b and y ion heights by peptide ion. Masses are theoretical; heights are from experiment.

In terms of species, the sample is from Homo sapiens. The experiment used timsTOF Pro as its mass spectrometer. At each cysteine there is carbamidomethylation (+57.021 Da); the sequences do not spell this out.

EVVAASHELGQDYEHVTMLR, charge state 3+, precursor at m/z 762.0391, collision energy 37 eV
328.187	47	b3
378.713	61	y6²⁺
399.224	53	b4
443.234	37	y7²⁺
520.291	93	y4
524.766	100	y8²⁺
582.279	51	y9²⁺
619.360	30	y5
674.819	53	y11²⁺
756.419	50	y6
795.883	52	y13²⁺
823.394	51	b8
833.379	79	b15²⁺
864.412	77	y14²⁺
885.461	43	y7
907.928	55	y15²⁺
943.447	65	y16²⁺
978.965	45	y17²⁺
998.957	69	b18²⁺
1028.500	46	y18²⁺
1048.524	59	y8
1121.559	33	b11
1163.551	6	y9
1291.610	18	y10
1348.631	39	y11
1399.649	39	b13
1461.715	29	y12

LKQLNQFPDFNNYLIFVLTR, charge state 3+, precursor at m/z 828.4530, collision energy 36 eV
276.167	43	y2
363.219	67	b6²⁺
389.251	83	y3
483.329	40	b4
488.319	41	y4
597.372	64	b5
635.388	80	y5
673.349	56	b11²⁺
725.430	42	b6
730.370	63	b12²⁺
748.472	100	y6
806.430	56	y13²⁺
811.902	65	b13²⁺
861.556	32	y7
868.444	75	b14²⁺
872.499	43	b7
879.964	80	y14²⁺
924.986	80	b15²⁺
969.552	17	b8
1024.619	56	y8
1138.662	34	y9
1252.705	31	y10

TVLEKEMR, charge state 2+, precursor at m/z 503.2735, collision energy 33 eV
306.159	79	y2
435.202	78	y3
563.297	92	y4
692.340	64	y5
805.424	95	y6
904.492	100	y7

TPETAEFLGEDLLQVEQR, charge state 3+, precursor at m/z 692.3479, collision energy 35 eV
429.198	36	b4
432.220	11	y3
500.235	17	b5
531.289	19	y4
629.278	100	b6
659.347	38	y5
772.431	23	y6
776.346	22	b7
788.404	26	y13²⁺
885.515	10	y7
889.430	15	b8
1186.606	19	y10

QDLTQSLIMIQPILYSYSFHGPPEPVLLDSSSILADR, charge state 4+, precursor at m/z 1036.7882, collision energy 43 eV
474.267	60	y4
586.283	100	b5
587.351	52	y5
595.325	60	y11²⁺
674.383	25	y6
693.385	55	y13²⁺
761.415	26	y7
786.399	46	b7
848.447	37	y8
899.483	46	b8
963.474	51	y9
1025.534	40	y19²⁺
1030.524	42	b9
1076.558	6	y10
1143.608	19	b10
1150.582	70	y21²⁺
1194.098	79	y22²⁺
1218.617	27	b21²⁺
1271.666	45	b11
1275.629	25	y23²⁺
1332.171	34	y24²⁺
1388.713	6	y25²⁺
1437.240	53	y26²⁺
1501.269	68	y27²⁺

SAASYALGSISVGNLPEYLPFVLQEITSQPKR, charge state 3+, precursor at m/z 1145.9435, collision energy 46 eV
600.341	99	y10²⁺
664.330	40	b7
716.405	52	y6
721.352	14	b8
829.489	40	y7
921.468	56	b10
1008.500	43	b11
1023.057	56	y17²⁺
1136.620	100	y19²⁺
1165.131	76	y20²⁺
1314.723	55	y23²⁺
1358.239	36	y24²⁺
1443.292	54	y26²⁺

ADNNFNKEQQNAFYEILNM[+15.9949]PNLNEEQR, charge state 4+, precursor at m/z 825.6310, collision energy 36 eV
500.246	85	y8²⁺
630.786	89	y10²⁺
652.287	98	b11²⁺
675.306	60	y5
676.269	39	b6
687.328	92	y11²⁺
687.805	92	b12²⁺
743.870	97	y12²⁺
761.339	58	b13²⁺
788.390	48	y6
842.871	48	b14²⁺
889.923	100	y14²⁺
907.392	76	b15²⁺
963.935	43	b16²⁺
999.485	34	y8
1146.521	21	y9
1260.564	63	y10

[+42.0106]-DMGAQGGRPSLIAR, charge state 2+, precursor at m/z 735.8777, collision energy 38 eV
289.085	47	b2
346.107	100	b3
417.144	40	b4
545.202	26	b5
926.553	17	y9
1054.612	24	y10
1125.649	21	y11
1182.670	3	y12

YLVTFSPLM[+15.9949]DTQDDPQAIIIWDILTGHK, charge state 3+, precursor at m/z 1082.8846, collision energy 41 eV
277.155	71	b2
376.223	76	b3
477.271	100	b4
624.339	66	b5
668.409	87	y6
711.371	64	b6
783.436	55	y7
969.515	71	y8
1082.599	9	y9
1195.683	74	y10
1268.641	72	y22²⁺
1308.767	92	y11
1312.157	48	y23²⁺
1385.691	49	y24²⁺
1436.215	72	y25²⁺

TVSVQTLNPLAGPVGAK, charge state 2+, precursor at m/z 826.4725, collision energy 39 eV
515.282	100	b5
528.314	78	y6
809.488	51	y9
843.457	71	b8
923.531	97	y10
1036.615	55	y11
1137.663	34	y12